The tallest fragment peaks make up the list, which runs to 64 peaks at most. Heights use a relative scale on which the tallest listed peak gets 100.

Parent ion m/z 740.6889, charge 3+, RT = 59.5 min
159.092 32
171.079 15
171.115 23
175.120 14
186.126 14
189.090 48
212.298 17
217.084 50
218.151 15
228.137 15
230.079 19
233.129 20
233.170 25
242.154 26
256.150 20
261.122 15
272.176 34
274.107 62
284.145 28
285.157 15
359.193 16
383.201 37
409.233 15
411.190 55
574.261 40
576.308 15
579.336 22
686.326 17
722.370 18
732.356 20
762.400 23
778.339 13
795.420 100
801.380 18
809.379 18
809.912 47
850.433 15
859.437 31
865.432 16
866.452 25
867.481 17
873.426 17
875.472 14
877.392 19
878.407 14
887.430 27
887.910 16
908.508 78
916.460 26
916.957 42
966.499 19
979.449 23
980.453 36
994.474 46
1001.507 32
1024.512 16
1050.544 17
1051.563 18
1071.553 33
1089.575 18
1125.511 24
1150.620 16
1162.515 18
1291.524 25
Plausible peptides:
- YPWGVVQVENENHC[+57.0215]DFVK, toss-up, 55%
Annotated peaks: Imm-W 159.092, a2 233.129, b2 261.122, y17^3 686.326, y13^2 809.379, y15-H2O^2 878.407, y15^2 887.430, y16^2 980.453, y9 1162.515, y10 1291.524

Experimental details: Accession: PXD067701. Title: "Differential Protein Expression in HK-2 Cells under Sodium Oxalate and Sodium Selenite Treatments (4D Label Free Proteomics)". The sample was sourced from Homo sapiens. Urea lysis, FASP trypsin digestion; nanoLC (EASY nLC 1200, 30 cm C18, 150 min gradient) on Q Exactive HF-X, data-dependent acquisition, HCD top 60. Conditions of this sample: strain: HK-2; material: cells; treatment: sodium oxalate. The digesting enzyme was trypsin. Fragmentation used: HCD.